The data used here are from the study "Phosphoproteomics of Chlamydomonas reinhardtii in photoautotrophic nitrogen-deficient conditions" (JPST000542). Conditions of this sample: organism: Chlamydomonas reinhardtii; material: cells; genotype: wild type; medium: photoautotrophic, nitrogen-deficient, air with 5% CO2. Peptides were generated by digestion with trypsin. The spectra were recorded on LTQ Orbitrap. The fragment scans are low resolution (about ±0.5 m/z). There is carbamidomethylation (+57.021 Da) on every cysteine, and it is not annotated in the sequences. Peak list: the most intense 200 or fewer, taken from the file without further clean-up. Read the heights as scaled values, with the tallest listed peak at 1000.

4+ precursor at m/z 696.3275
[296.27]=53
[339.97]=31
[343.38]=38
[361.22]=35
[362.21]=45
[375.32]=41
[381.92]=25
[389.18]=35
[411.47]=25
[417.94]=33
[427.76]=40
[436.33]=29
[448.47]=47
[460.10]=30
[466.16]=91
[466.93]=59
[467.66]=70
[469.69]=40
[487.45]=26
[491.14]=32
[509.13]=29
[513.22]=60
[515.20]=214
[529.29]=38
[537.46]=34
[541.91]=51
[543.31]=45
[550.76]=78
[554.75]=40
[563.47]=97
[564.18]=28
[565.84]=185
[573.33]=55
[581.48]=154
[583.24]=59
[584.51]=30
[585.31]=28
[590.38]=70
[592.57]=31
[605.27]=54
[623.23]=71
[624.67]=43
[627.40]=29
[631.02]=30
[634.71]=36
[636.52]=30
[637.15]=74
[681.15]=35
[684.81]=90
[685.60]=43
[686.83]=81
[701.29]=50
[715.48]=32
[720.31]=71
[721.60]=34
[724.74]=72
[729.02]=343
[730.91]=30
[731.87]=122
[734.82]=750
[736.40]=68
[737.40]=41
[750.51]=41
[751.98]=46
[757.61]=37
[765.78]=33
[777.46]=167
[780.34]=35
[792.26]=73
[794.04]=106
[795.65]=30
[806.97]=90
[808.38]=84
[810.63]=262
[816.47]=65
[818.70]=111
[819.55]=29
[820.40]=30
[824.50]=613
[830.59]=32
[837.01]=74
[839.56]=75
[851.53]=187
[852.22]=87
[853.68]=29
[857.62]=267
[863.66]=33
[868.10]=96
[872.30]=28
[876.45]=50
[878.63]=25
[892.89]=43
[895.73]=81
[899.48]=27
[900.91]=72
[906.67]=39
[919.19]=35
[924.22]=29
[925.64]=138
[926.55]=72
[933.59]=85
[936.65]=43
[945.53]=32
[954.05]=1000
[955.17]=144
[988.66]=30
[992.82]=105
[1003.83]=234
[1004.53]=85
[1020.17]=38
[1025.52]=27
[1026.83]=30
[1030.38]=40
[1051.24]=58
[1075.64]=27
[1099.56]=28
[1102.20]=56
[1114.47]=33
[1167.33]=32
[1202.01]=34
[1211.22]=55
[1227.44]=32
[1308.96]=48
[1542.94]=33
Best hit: LVVPATPVVGDDYLFS(ph)PGVET(ph)PGHR
Certainty: 98%
Modified residues: phosphorylation on S16 and phosphorylation on T21; Formula: C120H186N30O42P2; Calculated monoisotopic mass: 2781.2816 Da; Precursor mass error: -0.3 ppm; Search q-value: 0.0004; Measured neutral mass: 2781.281 Da
Assignments:
466.16	y4
515.20	y9 2+
563.47	b6-H2O
581.48	b6
729.02	y12 2+
734.82	y19 3+
777.46	b8 or y7-H3PO4
794.04	b15 2+
810.63	y13 2+
824.50	y22 3+
851.53	y23-H2O 3+
857.62	y23 3+
868.10	y14 2+
925.64	y15 2+
933.59	b10
954.05	y16 2+